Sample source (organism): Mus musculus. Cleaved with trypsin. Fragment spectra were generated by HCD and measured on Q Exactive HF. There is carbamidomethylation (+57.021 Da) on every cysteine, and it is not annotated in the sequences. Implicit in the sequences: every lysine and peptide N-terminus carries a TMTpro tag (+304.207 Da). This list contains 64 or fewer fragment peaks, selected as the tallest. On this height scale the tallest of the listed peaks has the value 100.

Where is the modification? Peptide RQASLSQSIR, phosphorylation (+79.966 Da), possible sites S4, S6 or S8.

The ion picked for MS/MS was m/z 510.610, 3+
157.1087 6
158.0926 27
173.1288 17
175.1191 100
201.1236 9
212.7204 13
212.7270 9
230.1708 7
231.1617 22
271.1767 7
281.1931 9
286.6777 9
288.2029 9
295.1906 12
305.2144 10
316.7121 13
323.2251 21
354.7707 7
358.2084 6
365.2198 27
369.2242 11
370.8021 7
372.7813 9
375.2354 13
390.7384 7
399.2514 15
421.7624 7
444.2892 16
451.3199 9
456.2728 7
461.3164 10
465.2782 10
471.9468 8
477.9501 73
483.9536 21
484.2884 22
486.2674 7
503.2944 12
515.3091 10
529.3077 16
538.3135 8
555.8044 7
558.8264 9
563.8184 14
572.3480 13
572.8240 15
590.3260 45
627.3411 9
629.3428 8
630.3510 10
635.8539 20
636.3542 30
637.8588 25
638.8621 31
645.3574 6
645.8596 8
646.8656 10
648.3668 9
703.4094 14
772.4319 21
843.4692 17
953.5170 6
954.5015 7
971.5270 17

There is a fit between y5 at 590.3260 and y6 at 703.4094 and S4, and none between y5 at 590.3260 and y6 at 703.4094 and S6. For y3 at 375.2354, y5 at 590.3260 and y6 at 703.4094, S4 gives a match and placement on S8 gives none. The location is S4: RQAS(+79.97)LSQSIR.

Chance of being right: 99%
Matched peaks: 175.1191 y1, 477.9501 precursor-H3PO4+++, 590.3260 y5, 158.0926 y1-NH3, 365.2198 b4-H3PO4++, 231.1617 b1++, 772.4319 y7-H3PO4, 843.4692 y8-H3PO4, 173.1288 int. LS-CO, 971.5270 y9-H3PO4, 529.3077 b7-H3PO4++, 572.8240 b8-H3PO4++, 703.4094 y6, 572.3480 b2-NH3, 375.2354 y3, 295.1906 b2++, 503.2944 y4, 461.3164 b1, 305.2144 intact tag, 465.2782 b6-H3PO4++, 286.6777 b2-NH3++, 288.2029 y2, 201.1236 int. LS, 271.1767 y2-NH3, 486.2674 y4-NH3, 421.7624 b5-H3PO4++, 358.2084 y3-NH3, 157.1087 y1-H2O